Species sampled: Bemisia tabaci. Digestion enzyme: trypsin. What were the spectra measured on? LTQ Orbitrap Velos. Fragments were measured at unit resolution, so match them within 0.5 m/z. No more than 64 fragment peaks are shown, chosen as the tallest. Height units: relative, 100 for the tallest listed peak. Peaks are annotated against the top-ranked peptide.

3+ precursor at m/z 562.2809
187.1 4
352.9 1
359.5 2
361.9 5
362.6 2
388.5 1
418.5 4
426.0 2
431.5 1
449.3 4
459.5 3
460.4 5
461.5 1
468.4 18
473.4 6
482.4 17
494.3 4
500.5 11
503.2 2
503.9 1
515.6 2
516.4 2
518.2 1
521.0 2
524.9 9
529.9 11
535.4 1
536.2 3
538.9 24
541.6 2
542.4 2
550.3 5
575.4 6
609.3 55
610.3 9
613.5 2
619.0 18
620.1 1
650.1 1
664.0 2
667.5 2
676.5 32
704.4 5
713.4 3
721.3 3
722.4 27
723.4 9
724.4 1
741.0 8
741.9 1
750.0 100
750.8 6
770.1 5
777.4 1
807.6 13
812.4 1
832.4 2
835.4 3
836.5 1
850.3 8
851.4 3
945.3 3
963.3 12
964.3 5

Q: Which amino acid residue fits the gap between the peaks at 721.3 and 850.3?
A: That is a gap of 129.0, so it matches glutamate (E) (residue mass 129.0).

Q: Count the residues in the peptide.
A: The peptide has 15 residues.

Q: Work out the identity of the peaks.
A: 460.4 -> y4, 609.3 -> y5 +C(+45.99), 722.4 -> y6 +L, 835.4 -> y7 +L, 575.4 -> y10(2+) +GKE, 619.0 -> y11(2+) +S, 676.5 -> y12(2+) +D, 750.0 -> y13(2+) +F, 500.5 -> y13(3+), 807.6 -> y14(2+) +D, 187.1 -> b2 +AD, 536.2 -> b5 +FDS, 721.3 -> b7 +GK, 850.3 -> b8 +E, 963.3 -> b9 +L, 482.4 -> b9(2+), 713.4 -> b13(2+), 741.0 -> y13-18(2+), 945.3 -> b9-18, 529.9 -> b10-18(2+), 538.9 -> b10(2+) or y14(3+), 461.5 -> y4 M+1, 610.3 -> y5 M+1, 723.4 -> y6 M+1, 836.5 -> y7 M+1, 851.4 -> b8 M+1, 964.3 -> b9 M+1

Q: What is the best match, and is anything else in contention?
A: ADFDSGKELLC(+45.99)TVLK (confidence 0.99)

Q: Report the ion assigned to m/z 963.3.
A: It is b9 at m/z 963.3: the first 9 residues (ADFDSGKEL), charge 1+.